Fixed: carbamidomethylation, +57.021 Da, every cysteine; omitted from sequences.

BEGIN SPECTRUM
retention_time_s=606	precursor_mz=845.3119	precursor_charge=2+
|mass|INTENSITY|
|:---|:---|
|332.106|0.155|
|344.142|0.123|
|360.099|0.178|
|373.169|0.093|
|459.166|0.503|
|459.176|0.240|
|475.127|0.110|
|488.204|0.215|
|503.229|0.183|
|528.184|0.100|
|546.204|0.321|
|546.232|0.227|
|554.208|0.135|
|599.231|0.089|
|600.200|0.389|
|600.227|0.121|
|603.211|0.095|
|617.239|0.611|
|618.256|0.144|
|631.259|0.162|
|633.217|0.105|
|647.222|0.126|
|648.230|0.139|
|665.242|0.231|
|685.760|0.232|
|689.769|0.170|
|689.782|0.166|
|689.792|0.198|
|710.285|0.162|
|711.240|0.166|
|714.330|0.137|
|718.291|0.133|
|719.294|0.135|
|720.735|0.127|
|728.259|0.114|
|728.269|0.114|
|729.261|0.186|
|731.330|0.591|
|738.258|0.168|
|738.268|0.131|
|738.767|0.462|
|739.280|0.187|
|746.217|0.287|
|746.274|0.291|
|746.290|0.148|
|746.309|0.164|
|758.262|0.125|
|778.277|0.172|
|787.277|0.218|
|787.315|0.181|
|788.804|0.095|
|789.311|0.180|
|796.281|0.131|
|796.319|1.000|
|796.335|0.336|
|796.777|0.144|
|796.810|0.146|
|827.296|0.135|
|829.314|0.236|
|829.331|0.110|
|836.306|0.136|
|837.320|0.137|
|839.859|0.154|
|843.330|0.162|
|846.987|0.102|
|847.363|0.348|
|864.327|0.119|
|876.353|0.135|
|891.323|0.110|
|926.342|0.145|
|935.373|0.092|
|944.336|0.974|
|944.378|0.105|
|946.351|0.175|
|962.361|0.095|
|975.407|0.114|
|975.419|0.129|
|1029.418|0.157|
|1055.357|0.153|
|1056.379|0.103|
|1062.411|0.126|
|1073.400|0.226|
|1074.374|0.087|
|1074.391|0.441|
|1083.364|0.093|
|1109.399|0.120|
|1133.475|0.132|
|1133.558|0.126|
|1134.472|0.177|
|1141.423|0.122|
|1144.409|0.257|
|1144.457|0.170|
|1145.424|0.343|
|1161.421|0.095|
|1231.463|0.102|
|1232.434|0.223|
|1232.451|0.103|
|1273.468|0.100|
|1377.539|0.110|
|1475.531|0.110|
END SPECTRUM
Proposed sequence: VDEDSAEDTQS[Phospho]NDGK, probability 99%
Modified residues: phosphorylation on S11 | Monoisotopic mass: 1688.6050 Da | From protein: STE20-like serine/threonine-protein kinase (SLK, Q9H2G2) | Species: Homo sapiens | Order taken from the database: V1-D2, S11-K15
What each peak is: 332.106 is internal-EDS, 344.142 is b3, 459.176 is b4, 488.204 is y9-H3PO4++, 528.184 is b5-H2O, 546.204 is b5, 599.231 is b6-H2O, 600.200 is y5, 617.239 is b6, 711.240 is y6-NH3, 718.291 is a7, 728.259 is y6, 728.269 is b7-H2O, 729.261 is y13-H2O++, 731.330 is y7-H3PO4, 738.258 is y13++, 746.290 is b7, 787.277 is y14-NH3++, 796.319 is precursor-H3PO4++, 829.314 is y7, 836.306 is precursor-H2O++, 926.342 is y8-H2O, 944.336 is y8, 962.361 is b9, 975.407 is y9-H3PO4, 1055.357 is y9-H2O, 1073.400 is b10-NH3, 1133.475 is y11-H3PO4, 1134.472 is y11-H3PO4 13C, 1144.409 is y10, 1231.463 is y11, 1273.468 is b12-H3PO4, 1377.539 is y13-H3PO4, 1475.531 is y13

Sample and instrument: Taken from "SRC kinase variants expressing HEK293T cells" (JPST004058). Organism of origin: Homo sapiens. Conditions of this sample: strain: HEK293T; material: cell lysate; extract: TiO2 phosphopeptide enrichment. Cleavage enzyme: trypsin.